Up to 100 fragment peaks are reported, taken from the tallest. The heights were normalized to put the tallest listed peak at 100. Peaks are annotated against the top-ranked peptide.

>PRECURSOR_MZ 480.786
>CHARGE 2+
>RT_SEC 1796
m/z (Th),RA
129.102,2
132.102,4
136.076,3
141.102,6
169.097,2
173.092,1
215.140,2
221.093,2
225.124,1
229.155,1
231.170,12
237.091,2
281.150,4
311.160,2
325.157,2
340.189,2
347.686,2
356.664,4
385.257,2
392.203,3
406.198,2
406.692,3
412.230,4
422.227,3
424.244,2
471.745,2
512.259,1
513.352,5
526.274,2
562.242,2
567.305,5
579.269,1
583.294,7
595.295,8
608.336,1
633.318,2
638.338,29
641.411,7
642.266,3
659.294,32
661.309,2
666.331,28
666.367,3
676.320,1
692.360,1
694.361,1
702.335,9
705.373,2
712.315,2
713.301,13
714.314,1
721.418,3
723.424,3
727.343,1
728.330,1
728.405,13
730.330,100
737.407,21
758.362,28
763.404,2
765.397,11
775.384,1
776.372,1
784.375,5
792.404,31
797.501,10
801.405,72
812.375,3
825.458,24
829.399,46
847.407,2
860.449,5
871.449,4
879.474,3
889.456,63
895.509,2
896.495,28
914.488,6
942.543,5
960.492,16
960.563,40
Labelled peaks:
132.102 → y1 +L
229.155 → y2 +P
385.257 → y3 +R
513.352 → y4 +K
641.411 → y5 +Q
797.501 → y7 +GV
221.093 → b2 +YG
960.563 → precursor
136.076 → imm Y
Rank 1: YGVQKRPL
How sure: 90%
Could also be: none in contention
Modifications: none; Formula: C44H73N13O11; Theoretical neutral mass: 959.5553 Da; Share of listed intensity explained: 9%; Backbone bonds with an ion: 7 of 7; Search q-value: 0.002; Source protein: Far upstream element-binding protein 3 (FUBP3, Q96I24); Protein's organism: Homo sapiens; Order not shown by the fragments: none
Probably mixed in: APSRNGM(+15.99)VL, 2+, precursor 480.75. Ions: b2 169.097, y2 231.170, b4 412.230, b5 526.274, b6 583.294, y6 705.373, b7 730.330, y7 792.404, b8 829.399, y8 889.456

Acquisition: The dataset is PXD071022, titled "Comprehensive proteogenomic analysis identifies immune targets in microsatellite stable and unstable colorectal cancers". The sample is from Homo sapiens. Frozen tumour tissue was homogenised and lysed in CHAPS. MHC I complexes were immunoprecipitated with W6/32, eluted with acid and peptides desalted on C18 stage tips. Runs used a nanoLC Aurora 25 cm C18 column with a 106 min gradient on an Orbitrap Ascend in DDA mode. Sample details: material: primary tumor tissue (colon); clinical group: colorectal adenocarcinoma; extract: HLA class I peptides (W6/32 immunoprecipitation). Was there a digestion step? No, the peptides were measured without protease treatment. Which instrument? Orbitrap Ascend.